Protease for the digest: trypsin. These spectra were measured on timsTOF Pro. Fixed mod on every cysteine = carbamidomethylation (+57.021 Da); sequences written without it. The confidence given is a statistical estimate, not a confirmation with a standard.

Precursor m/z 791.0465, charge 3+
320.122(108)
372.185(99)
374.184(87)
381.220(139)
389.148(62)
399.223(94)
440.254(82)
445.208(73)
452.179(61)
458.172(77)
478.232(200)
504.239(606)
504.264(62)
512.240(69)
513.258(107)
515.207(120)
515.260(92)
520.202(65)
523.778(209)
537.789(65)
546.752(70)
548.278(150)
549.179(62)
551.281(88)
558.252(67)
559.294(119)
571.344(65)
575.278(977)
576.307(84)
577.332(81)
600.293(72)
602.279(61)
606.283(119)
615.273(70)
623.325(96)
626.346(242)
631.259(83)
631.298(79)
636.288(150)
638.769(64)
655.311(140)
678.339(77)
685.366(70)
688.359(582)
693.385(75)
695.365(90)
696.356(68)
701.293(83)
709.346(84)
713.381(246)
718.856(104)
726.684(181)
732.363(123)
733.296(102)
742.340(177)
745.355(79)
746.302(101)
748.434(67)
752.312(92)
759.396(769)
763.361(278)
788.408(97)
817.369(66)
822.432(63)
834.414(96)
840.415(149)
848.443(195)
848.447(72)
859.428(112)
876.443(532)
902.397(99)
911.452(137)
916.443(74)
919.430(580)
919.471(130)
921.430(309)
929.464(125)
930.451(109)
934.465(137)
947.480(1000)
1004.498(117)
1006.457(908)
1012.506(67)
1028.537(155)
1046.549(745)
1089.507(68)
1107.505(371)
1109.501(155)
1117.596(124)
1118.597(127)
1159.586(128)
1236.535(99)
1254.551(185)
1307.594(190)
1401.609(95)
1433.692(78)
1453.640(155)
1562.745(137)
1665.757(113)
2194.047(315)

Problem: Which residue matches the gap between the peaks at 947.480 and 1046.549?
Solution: The gap is 99.069, which matches valine (V), residue mass 99.068.

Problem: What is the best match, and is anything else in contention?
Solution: LPSLTNSYAVAM(+15.99)TSCALANENK (very strong)

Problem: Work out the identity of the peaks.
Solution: y3-18 = 372.19; int. PSLT = 399.22; y4 = 504.24; y5-17 = 558.25; y5 = 575.28; int. PSLTNS = 600.29; b6 = 626.35; y6 = 688.36; b7-18 = 695.37; b7-17 = 696.36; b7 = 713.38; y7 = 759.40; a8 = 848.45; b8 = 876.44; y8-17 = 902.40; y8 = 919.43; b9-18 = 929.46; b9-17 = 930.45; b9 = 947.48; y9 = 1006.46; b10-18 = 1028.54; b10 = 1046.55; y10 = 1107.51; y11-18 = 1236.54; y11 = 1254.55; b16-18 = 1665.76; y21-64 = 2194.05

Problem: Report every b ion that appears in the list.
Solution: b6, b7, b8, b9 and b10.